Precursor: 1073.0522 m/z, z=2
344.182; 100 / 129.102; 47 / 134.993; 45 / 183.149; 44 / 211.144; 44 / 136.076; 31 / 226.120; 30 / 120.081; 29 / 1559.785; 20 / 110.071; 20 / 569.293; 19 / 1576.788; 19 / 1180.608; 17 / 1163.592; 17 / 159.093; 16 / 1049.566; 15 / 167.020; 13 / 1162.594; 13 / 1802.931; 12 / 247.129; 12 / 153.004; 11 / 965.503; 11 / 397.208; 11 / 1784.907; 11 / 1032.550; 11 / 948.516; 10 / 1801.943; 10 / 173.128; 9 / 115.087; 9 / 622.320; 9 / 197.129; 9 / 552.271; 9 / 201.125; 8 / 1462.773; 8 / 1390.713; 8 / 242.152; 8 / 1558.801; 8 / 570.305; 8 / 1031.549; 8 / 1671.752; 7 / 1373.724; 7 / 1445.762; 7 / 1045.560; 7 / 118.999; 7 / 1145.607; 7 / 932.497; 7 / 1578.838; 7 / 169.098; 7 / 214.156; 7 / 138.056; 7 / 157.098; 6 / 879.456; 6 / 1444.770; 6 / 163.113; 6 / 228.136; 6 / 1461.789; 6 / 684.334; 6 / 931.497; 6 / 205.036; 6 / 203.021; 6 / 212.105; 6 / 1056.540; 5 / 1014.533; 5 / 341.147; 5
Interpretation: QLLDEVLHTMPIADPQPLD (near certain)
Theoretical neutral mass: 2144.0824 Da; Mass error: +3.5 ppm; Explained intensity: 60%; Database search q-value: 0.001; Taxon: Homo sapiens; Observed mass: 2144.090 Da; Stretches of unproven order: Q1-L2, L3-H8, P11-I12, P15-Q16, L18-D19
Identified fragments:
  110.071 immonium H
  183.149 internal PI-28
  211.144 internal PI
  214.156 a(2)
  226.120 internal PQ
  242.152 b(2)
  247.129 y(2)
  341.147 internal DPQ
  344.182 y(3)
  397.208 internal PIAD
  552.271 y(5)-17
  569.293 y(5)
  622.320 internal PIADPQ
  931.497 b(8)-17
  948.516 b(8)
  965.503 y(9)
  1031.549 b(9)-18
  1032.550 b(9)-17
  1049.566 b(9)
  1162.594 b(10)-18
  1163.592 b(10)-17
  1180.608 b(10)
  1373.724 b(12)-17
  1390.713 b(12)
  1444.770 b(13)-17
  1445.762 b(13)-17 iso1
  1461.789 b(13)
  1558.801 b(14)-18
  1559.785 b(14)-17
  1576.788 b(14)
  1784.907 b(16)-17
  1801.943 b(16)
  1802.931 b(16) iso1

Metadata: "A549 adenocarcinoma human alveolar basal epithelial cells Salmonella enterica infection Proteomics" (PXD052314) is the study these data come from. The study covers Escherichia coli and Homo sapiens. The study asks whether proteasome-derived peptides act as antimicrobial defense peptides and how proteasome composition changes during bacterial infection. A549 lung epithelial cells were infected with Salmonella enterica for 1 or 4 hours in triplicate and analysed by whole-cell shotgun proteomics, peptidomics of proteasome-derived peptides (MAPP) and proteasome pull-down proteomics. Sample conditions: strain: A549; material: cells. Measurement was carried out with no protease digestion. Mass spectrometer Orbitrap Exploris 480, fragmentation HCD.